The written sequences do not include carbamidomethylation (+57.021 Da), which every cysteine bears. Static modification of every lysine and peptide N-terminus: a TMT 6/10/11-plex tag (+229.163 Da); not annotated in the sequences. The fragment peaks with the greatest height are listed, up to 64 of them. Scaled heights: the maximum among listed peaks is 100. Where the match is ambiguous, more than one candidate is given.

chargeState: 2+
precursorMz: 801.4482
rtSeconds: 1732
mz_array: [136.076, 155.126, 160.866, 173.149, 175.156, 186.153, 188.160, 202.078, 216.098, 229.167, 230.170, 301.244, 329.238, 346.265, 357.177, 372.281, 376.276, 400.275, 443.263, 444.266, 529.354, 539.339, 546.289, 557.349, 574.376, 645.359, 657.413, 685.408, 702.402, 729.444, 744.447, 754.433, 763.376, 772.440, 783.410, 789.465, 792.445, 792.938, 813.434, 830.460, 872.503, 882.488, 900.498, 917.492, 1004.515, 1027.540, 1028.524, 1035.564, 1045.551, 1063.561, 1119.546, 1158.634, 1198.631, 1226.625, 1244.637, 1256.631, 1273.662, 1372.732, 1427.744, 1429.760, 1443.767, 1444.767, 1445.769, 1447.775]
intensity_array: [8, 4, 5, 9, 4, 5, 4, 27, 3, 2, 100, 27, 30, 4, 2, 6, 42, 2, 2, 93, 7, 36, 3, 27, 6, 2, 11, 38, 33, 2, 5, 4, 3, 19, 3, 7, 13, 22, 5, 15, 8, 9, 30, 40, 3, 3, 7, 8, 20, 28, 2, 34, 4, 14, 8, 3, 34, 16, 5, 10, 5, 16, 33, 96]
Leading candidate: VDLQSQYYK - high
Modifications: only the fixed ones; Theoretical neutral mass: 1600.8867 Da; Explained intensity: 73%; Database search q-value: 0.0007; Order taken from the database: none
What each peak is: 136.076 (Imm-Y); 216.098 (internal-QS); 230.170 (whole tag); 301.244 (a1); 329.238 (b1); 357.177 (internal-DLQ); 376.276 (y1); 444.266 (b2); 529.354 (a3); 539.339 (y2); 557.349 (b3); 657.413 (a4); 685.408 (b4); 702.402 (y3); 744.447 (a5); 754.433 (b5-H2O); 772.440 (b5); 792.445 (precursor-H2O^2); 792.938 (precursor-NH3^2); 813.434 (y4-NH3); 830.460 (y4); 872.503 (a6); 882.488 (b6-H2O); 900.498 (b6); 917.492 (y5); 1027.540 (y6-H2O); 1028.524 (y6-NH3); 1035.564 (a7); 1045.551 (y6); 1063.561 (b7); 1158.634 (y7); 1198.631 (a8); 1226.625 (b8); 1256.631 (y8-NH3); 1273.662 (y8)

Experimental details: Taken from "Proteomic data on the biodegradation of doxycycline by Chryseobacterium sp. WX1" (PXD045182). Material from Chryseobacterium sp. P567 was analysed. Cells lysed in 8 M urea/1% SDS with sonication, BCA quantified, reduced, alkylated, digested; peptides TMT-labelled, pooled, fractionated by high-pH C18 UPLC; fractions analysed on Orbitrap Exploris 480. Conditions of this sample: strain: WX1; material: cells; time: 24 h; medium: doxycycline degradation medium. The peptides come from proteins digested with trypsin. Precursors were fragmented using HCD; instrument: Orbitrap Exploris 480.